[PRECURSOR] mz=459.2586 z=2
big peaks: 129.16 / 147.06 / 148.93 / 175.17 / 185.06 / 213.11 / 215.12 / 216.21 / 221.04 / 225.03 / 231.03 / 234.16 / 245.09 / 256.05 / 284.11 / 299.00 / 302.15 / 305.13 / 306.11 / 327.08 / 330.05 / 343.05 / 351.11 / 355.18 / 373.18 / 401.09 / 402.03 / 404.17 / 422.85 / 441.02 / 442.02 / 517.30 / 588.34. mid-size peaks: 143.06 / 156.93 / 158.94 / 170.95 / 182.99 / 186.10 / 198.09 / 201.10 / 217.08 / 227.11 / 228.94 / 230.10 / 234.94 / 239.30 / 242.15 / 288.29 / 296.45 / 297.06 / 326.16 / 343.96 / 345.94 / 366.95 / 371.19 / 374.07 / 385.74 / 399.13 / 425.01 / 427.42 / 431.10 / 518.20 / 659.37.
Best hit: (-nh3)-QFAALVASK [almost certain, 99%]
PTMs: ammonia loss on the N-terminus
Elemental formula: C43H68N10O12
Calculated mass: 916.5018 Da
Mass error: +0.9 ppm
Explained intensity: 33%
Bond coverage: 7 of 8
Organism: Rattus norvegicus
Neutral mass: 916.503 Da
Order not fixed by the main ion series: Q1-F2
Fragment ions: 330.05: b3+; 404.17: y4+; 305.13: y3+; 231.03: a2+; 234.16: y2+; 302.15: a3+; 401.09: b4+; 147.06: y1+; 517.30: y5+; 588.34: y6+; 659.37: y7+

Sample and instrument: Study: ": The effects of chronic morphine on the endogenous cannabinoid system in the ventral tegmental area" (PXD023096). This one is from Rattus norvegicus. Conditions of this sample: strain: Sprague Dawley; material: ventral tegmental area tissue; extract: RIPA lysate, SDS-PAGE in-gel trypsin digest. What were the spectra measured on? Orbitrap Fusion Lumos. The fragment scans are low resolution (about ±0.5 m/z).